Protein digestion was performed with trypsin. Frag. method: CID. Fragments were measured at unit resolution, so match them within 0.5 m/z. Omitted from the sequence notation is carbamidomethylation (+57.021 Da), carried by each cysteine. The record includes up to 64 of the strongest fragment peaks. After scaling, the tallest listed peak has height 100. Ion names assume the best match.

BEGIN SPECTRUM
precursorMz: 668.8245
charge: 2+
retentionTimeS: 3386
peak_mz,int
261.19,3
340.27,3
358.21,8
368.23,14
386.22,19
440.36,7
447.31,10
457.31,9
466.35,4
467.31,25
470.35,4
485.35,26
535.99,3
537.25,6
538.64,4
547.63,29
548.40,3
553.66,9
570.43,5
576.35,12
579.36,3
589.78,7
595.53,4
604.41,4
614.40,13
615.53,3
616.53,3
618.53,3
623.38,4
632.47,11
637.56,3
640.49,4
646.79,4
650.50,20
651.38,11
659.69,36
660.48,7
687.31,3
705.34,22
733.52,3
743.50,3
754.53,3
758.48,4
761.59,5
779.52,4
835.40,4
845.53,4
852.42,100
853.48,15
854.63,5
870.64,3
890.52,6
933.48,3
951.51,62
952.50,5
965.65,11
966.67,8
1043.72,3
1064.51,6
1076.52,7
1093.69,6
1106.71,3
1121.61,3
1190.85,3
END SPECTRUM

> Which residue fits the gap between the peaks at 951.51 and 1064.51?
The step is 113.00; leucine or isoleucine (L/I) has residue mass 113.08 and matches it.

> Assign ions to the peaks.
261.19 → y2
358.21 → a5
368.23 → b5-H2O
386.22 → b5
447.31 → y4
457.31 → a6
467.31 → b6-H2O
485.35 → b6
576.35 → y5
604.41 → a7
614.40 → b7-H2O
615.53 → b7-H2O+i
632.47 → b7
659.69 → precursor-H2O²⁺
687.31 → y6-H2O
705.34 → y6
743.50 → b8-H2O
761.59 → b8
835.40 → y7-NH3
852.42 → y7
853.48 → y7+i
890.52 → b9
933.48 → y8-H2O
951.51 → y8
952.50 → y8+i
1064.51 → y9
1076.52 → b11
1121.61 → y10

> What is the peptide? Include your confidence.
TGGGLVFEEGENK [99%]

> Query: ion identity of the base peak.
m/z 852.42 is due to y7, that is, the last 7 residues (FEEGENK), charge 1+.

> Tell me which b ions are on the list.
b5, b6, b7, b8, b9 and b11.

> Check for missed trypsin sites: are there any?
None.

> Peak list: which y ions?
y2, y4, y5, y6, y7, y8, y9 and y10.